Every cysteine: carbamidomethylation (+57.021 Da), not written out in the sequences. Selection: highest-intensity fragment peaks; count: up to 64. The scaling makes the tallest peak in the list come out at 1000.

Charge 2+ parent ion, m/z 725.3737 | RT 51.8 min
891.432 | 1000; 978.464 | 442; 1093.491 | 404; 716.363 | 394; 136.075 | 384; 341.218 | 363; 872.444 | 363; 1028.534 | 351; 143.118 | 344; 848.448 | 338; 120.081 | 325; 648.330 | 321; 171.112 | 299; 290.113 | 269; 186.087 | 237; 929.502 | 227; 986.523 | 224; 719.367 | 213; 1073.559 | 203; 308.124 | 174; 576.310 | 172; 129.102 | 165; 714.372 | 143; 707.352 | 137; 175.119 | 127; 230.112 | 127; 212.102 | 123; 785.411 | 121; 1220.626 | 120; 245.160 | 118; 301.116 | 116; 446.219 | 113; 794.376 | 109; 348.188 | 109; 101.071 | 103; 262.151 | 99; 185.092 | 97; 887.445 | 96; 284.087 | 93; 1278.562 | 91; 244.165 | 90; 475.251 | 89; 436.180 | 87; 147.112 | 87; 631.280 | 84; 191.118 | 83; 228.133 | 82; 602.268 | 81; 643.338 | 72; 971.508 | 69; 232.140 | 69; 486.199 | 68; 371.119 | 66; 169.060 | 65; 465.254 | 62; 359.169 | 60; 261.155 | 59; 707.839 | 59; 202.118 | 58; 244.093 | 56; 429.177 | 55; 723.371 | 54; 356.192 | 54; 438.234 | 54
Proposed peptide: QTFSGPLAGGSVSNK
Est. probability: 0.99
Mods: none; Formula: C62H100N18O22; Theoretical neutral mass: 1448.7260 Da; Intensity explained: 29%; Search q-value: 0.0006; Source protein: Protein transport protein sec16 (AXG93_2490s1400, A0A176W5R0); Position in protein: 864-878; Species: Marchantia polymorpha; Neutral mass: 1448.733 Da; Residues whose order the peaks leave open: Q1-T2, P6-L7, G9-V12
Assigned peaks:
precursor-H2O^2	716.36
imm F	120.08
y7	648.33
int AGG	186.09
y10	929.50
y11	986.52
y8	719.37
y12	1073.56
y1-H2O	129.10
b2	230.11
b2-H2O	212.10
y13	1220.63
y3	348.19
a1	101.07
y1	147.11
y10^2	465.25
b3-H2O	359.17
y2	261.16
a2	202.12
Probable co-eluting peptide: GLGQDSPSMSNLSR, 2+, precursor 724.85. Ions: b2 171.11, y1 175.12, b3 228.13, y2 262.15, b4 356.19, y5 576.31, y6 707.35, y7 794.38, y8 891.43, y9 978.46, y10 1093.49

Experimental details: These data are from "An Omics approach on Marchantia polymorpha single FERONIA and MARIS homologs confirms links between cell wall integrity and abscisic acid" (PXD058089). The sample analysed here came from Marchantia polymorpha. Conditions of this sample: run type: fraction series; material: thallus with rhizoids; pooled conditions: Tak-1, Tak-2, Mpfer-1, Mpmri-1; extract: strong cation exchange fractionation; fraction: SCX fraction 5. The peptides come from proteins digested with trypsin. Spectra were recorded on Q Exactive Plus using HCD fragmentation.